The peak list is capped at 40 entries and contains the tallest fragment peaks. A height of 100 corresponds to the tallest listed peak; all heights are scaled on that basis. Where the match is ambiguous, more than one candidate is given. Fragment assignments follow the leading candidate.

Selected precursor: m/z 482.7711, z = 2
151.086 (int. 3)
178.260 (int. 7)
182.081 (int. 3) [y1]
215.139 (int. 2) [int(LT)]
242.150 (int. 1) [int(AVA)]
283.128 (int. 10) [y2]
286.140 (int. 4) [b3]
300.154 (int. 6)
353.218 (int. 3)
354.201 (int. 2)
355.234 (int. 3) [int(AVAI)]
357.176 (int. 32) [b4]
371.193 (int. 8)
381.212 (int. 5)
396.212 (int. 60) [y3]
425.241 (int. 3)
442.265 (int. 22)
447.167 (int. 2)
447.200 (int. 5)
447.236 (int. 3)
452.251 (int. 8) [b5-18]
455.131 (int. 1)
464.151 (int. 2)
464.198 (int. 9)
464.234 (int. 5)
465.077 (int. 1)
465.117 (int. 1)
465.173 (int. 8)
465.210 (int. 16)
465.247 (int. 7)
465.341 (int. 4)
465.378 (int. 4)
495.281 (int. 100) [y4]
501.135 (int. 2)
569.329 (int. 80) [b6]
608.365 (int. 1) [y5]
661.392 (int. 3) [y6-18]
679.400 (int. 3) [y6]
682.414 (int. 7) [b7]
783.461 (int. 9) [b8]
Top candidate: DAVAIVLTY
Match confidence: 99%
Modified residues: none
Molecular formula: C45H73N9O14
Precursor mass error: -0.1 ppm
Backbone bonds with an ion: 6 of 8
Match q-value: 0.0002
Measured neutral mass: 963.528 Da
Order taken from the database: D1-V3

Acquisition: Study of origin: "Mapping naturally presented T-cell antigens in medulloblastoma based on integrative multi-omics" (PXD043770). Biological source: Homo sapiens. Experimental condition: material: brain tumor tissue; clinical group: medulloblastoma; extract: HLA class I immunoprecipitation (W6/32). Digestion enzyme: none used. Precursors were fragmented using CID; instrument: Orbitrap Fusion Lumos.